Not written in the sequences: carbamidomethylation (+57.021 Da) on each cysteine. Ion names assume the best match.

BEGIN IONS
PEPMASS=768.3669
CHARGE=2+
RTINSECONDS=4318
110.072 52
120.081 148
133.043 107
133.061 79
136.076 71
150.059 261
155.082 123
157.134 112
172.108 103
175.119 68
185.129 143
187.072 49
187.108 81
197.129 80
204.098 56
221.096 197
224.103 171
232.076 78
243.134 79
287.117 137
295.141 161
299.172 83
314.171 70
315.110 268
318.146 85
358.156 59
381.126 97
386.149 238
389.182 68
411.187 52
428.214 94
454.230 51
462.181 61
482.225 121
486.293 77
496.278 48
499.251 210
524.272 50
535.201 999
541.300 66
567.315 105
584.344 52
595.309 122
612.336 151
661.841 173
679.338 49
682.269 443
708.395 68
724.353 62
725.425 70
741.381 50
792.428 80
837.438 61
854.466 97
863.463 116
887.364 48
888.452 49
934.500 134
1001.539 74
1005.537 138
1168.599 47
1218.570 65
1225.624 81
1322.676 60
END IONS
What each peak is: [(120.081, "immonium F"), (133.043, "immonium C(cam)"), (150.059, "y1"), (155.082, "internal PG"), (157.134, "a2"), (185.129, "b2"), (221.096, "y2"), (232.076, "internal CA"), (243.134, "internal LE"), (299.172, "internal NAL"), (314.171, "b3"), (315.110, "internal PGC"), (381.126, "y3"), (386.149, "internal PGCA"), (411.187, "b4-NH3"), (428.214, "b4"), (462.181, "internal FPGC"), (482.225, "b5-NH3"), (499.251, "b5"), (535.201, "y5"), (584.344, "a6"), (595.309, "b6-NH3"), (612.336, "b6"), (682.269, "y6"), (708.395, "b7-NH3"), (725.425, "b7"), (837.438, "b8-NH3"), (854.466, "b8"), (1001.539, "b9")]
Match: ALENALLEFPGCAM
Est. probability: 0.99
Alternative assignments: none
Modified residues: only the fixed ones; Precursor mass error: +2.1 ppm; Cleavages seen: 11 of 13; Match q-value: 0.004; Protein: Energy-dependent translational throttle protein EttA (ettA, A0A6L9JRA0); Measured neutral mass: 1534.719 Da; Termini: one end was not made by the enzyme; Residues the ladder does not order: A1-L2, P10-G11

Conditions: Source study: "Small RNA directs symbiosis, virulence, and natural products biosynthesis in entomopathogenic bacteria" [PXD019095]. In terms of species, the sample is from Photorhabdus laumondii. Cleaved with trypsin. Instrument = Q Exactive.